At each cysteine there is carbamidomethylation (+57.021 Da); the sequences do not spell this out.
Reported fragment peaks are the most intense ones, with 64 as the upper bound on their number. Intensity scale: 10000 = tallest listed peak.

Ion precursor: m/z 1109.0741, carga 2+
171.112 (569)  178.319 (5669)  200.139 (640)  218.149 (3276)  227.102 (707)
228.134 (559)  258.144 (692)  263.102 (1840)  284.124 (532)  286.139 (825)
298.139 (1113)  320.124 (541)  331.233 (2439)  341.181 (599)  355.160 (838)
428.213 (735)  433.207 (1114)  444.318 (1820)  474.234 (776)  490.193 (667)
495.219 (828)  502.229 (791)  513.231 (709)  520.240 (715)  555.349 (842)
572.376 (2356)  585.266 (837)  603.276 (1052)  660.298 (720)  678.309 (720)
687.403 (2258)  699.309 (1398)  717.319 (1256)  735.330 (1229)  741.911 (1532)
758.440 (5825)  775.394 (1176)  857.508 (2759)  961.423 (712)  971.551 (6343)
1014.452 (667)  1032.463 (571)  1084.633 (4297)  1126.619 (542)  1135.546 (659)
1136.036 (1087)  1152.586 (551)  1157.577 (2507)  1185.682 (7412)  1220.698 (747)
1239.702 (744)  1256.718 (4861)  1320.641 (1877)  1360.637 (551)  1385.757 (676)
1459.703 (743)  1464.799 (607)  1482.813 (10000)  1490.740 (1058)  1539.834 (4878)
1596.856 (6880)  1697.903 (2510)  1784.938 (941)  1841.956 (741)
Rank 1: FDLGSTGGPEATLNVADQLIAK
Confidence: confident, 99%
PTMs: none | Elemental formula: C97H157N25O34 | Observed mass: 2216.134 Da | Residues the ladder does not order: F1-D2, A21-K22
Fragment matches: y2 (218.149); y3 (331.233); y4 (444.318); y5 (572.376); y6 (687.403); y7 (758.440); y8 (857.508); y9 (971.551); y10 (1084.633); y11 (1185.682); y12 (1256.718); y13 (1385.757); y14 (1482.813); y14++ (741.911); y15 (1539.834); y16 (1596.856); y17 (1697.903); y18 (1784.938); y19 (1841.956); b2 (263.102); b4 (433.207); b5 (520.240); b7 (678.309); b8 (735.330); b10 (961.423); b11 (1032.463); b14 (1360.637); b15 (1459.703); y2-H2O (200.139); y5-NH3 (555.349); y12-NH3 (1239.702); y14-H2O (1464.799); b5-H2O (502.229); b6-H2O (603.276); b7-H2O (660.298); b8-H2O (717.319); b11-H2O (1014.452); LG internal (171.112); PE internal (227.102); LN internal (228.134); LGS internal (258.144); GPE internal (284.124); DLG internal (286.139); PEA internal (298.139); GPEA internal (355.160); ADQL internal (428.213)

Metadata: Recorded for this sample: organism: Homo sapiens; method: Orbitrap Fusion Lumos, trypsin digest, EThcD. Protein cleavage by trypsin. Fragmentation was done with HCD.